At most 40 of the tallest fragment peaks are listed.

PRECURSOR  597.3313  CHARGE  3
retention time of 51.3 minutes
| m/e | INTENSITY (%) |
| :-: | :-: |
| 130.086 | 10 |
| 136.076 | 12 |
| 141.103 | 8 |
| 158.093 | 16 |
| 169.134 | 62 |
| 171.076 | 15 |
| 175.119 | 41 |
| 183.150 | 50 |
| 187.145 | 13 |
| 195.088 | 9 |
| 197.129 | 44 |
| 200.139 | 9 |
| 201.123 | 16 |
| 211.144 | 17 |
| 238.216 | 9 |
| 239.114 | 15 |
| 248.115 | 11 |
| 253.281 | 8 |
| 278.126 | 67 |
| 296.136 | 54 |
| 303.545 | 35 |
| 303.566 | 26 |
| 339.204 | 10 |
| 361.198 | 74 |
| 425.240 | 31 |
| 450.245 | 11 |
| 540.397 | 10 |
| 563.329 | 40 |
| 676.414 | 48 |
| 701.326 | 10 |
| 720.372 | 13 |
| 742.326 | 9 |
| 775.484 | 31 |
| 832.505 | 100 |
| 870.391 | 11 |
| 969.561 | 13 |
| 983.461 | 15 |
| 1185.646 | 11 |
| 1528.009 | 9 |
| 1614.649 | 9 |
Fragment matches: 175.119 = y1 | 450.245 = y4 | 563.329 = y5 | 676.414 = y6 | 775.484 = y7 | 832.505 = y8 | 969.561 = y9 | 1185.646 = y11 | 296.136 = b3 | 720.372 = b7 | 158.093 = y1-NH3 | 278.126 = b3-H2O | 169.134 = int PV-CO | 195.088 = int HG | 197.129 = int PV | 239.114 = int TH | 425.240 = int PVLD
Ranked matches:
1. SAHPVLDTHGVIIFGAR (prob. 99%)
PTMs: none
Molecular formula: C81H128N24O22
Calculated monoisotopic mass: 1788.9635 Da
Mass error: +4.8 ppm
Explained intensity: 60%
Bond coverage: 10 of 16
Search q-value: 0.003
Organism: Equus caballus
Stretches of unproven order: S1-H3, P4-L6, F14-A16

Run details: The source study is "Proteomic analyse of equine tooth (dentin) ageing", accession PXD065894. Sample species: Equus caballus. Experimental condition: material: dentin. Proteolysis was carried out with trypsin. The data come from Q Exactive HF.